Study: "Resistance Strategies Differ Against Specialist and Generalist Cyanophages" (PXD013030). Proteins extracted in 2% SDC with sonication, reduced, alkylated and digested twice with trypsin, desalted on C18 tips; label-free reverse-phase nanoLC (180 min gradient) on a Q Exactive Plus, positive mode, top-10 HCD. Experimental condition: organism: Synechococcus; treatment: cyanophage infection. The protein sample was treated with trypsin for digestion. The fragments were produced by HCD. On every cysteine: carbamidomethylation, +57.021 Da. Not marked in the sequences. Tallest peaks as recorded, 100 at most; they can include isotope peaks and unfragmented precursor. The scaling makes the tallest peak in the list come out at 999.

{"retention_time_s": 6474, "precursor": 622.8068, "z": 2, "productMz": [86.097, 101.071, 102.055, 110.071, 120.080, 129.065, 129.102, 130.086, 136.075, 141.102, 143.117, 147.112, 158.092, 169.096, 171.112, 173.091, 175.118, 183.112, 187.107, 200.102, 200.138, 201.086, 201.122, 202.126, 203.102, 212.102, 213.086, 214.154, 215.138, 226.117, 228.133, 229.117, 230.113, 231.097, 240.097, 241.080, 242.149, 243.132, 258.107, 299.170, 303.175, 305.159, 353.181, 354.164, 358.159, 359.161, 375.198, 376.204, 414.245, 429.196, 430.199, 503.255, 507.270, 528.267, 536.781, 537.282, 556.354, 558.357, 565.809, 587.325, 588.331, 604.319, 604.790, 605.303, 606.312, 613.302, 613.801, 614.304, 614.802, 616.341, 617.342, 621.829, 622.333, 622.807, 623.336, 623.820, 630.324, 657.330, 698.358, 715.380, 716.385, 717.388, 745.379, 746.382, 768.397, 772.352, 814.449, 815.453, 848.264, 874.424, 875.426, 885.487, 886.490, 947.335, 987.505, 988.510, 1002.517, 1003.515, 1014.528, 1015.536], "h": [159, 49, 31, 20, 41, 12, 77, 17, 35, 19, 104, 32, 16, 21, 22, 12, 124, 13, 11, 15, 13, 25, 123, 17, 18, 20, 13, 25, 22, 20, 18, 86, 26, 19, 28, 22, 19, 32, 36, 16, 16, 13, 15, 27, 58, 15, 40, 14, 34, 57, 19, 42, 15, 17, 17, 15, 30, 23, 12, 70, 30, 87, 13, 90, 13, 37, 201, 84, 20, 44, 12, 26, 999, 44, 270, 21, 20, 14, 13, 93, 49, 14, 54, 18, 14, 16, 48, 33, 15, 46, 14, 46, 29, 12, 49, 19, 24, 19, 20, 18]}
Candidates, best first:
1. QELEELQAER (prob. 99%)
Modified residues: none
Formula: C51H85N15O21
Theoretical neutral mass: 1243.6044 Da
Precursor error: -4.3 ppm
Explained intensity: 26%
Cleavages seen: 7 of 9
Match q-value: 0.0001
Precursor neutral mass: 1243.599 Da
Residues the ladder does not order: Q1-E2, A8-E9
Peak identities: 86.10 (imm. L/I) | 101.07 (a1) | 102.06 (imm. E) | 158.09 (y1-NH3) | 175.12 (y1) | 230.11 (a2) | 240.10 (b2-H2O) | 241.08 (b2-NH3) | 258.11 (b2) | 353.18 (b3-H2O) | 354.16 (b3-NH3) | 375.20 (y3) | 376.20 (y3+i) | 503.26 (y4) | 613.80 (precursor-H2O(2+)) | 614.30 (precursor-H2O(2+)+i) | 614.80 (precursor-H2O(2+)+2i) | 616.34 (y5) | 617.34 (y5+i) | 622.81 (precursor(2+)) | 745.38 (y6) | 746.38 (y6+i) | 874.42 (y7) | 875.43 (y7+i) | 987.51 (y8) | 988.51 (y8+i)